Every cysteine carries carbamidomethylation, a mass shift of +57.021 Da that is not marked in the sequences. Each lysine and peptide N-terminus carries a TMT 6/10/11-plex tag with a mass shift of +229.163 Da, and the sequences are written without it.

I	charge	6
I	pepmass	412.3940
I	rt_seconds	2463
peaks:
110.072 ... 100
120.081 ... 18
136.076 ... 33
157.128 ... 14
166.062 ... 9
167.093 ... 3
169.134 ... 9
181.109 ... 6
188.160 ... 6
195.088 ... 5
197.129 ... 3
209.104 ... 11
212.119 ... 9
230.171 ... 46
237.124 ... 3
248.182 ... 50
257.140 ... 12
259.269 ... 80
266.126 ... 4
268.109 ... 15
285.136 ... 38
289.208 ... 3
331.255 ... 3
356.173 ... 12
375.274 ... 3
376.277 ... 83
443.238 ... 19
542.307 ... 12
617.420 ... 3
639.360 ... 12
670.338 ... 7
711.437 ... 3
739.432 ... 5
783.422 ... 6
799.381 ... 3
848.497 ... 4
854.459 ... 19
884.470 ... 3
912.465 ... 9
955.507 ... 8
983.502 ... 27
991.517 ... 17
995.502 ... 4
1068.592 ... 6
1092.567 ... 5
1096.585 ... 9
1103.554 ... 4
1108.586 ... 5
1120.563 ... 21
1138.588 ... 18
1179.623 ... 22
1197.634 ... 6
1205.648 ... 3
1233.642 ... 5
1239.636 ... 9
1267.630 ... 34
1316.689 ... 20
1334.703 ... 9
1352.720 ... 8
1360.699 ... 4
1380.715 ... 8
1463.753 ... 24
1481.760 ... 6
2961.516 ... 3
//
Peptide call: FHALTSHDEITYAHGALK
Certainty: fairly confident, 90%
Molecular formula: C107[13C]8H175N27[15N]2O31
Precursor error: -0.6 ppm
Intensity explained: 41%
Backbone bonds with an ion: 6 of 17
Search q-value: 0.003
Protein: Fumarate hydratase class II (fumC, P07343)
Protein positions: 263-280
Protein's organism: Bacillus subtilis
Precursor neutral mass: 2468.320 Da
Residues the ladder does not order: F1-D8, Y12-H14, G15-L17
Ion assignments: 376.28 y1 | 617.42 y4 | 1138.59 b8 | 1267.63 b9 | 1380.72 b10 | 1481.76 b11 | 783.42 y12-H2O^2 | 1463.75 b11-H2O | 1239.64 a9 | 1352.72 a10 | 266.13 internal-AHG | 110.07 imm(H) | 120.08 imm(F) | 136.08 imm(Y) | 230.17 cleaved tag

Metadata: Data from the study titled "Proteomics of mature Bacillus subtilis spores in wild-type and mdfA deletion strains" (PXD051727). Species sampled: Bacillus subtilis PY79. Experimental condition: strain: PY79; material: mature spores; extract: high pH reversed-phase peptide fraction; fraction: 5. Protease used: trypsin. The instrument used was Orbitrap Fusion.